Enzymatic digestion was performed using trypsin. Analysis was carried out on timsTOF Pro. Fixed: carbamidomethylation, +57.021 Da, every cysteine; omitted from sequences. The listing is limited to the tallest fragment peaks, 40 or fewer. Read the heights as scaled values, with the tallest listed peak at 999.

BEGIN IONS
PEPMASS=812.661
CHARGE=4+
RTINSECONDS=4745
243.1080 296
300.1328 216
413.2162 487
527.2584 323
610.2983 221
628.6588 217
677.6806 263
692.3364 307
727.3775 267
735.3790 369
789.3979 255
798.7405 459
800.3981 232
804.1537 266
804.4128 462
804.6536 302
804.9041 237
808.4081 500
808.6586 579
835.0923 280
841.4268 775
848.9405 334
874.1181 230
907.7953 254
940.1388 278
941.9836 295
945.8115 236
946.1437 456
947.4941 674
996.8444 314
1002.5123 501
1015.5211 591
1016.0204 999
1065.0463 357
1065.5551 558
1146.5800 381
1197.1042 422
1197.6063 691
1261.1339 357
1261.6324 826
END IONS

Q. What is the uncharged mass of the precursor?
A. The expression (m/z − 1.00728) × 4 evaluates to 3246.615 Da.

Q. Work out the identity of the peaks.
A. 1016.0204 [y17++ 13C] | 1261.6324 [y21++ 13C] | 1197.6063 [y20++ 13C] | 947.4941 [y9] | 1015.5211 [y17++] | 808.6586 [precursor-NH3++++ 13C] | 1065.5551 [y18++ 13C] | 1002.5123 [y26+++] | 808.4081 [precursor-NH3++++] | 413.2162 [b4] | 946.1437 [y24+++ 13C] | 1197.1042 [y20++] | 1146.5800 [y19++] | 735.3790 [y13++] | 1065.0463 [y18++] | 1261.1339 [y21++] | 848.9405 [y15++] | 527.2584 [b5] | 243.1080 [b2] | 941.9836 [y16++] | 727.3775 [b7] | 907.7953 [y23+++] | 945.8115 [y24+++] | 874.1181 [y22+++] | 610.2983 [b6-H2O] | 300.1328 [b3]

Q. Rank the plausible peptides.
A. NQGLNTVQTYVFWNIHEQKPGVLDFSGR, probability 99%

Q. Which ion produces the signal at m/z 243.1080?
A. m/z 243.1080 is assigned as b2, that is, the first 2 residues (NQ), charge 1+.

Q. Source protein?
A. Beta-galactosidase (EDS130_LOCUS10806, A0A813XNJ2, Adineta ricciae), residues 74 to 101; it is shared, with other genes numbering 1.

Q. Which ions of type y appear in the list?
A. y9, y13, y15, y16, y17, y18, y19, y20, y21, y22, y23, y24 and y26.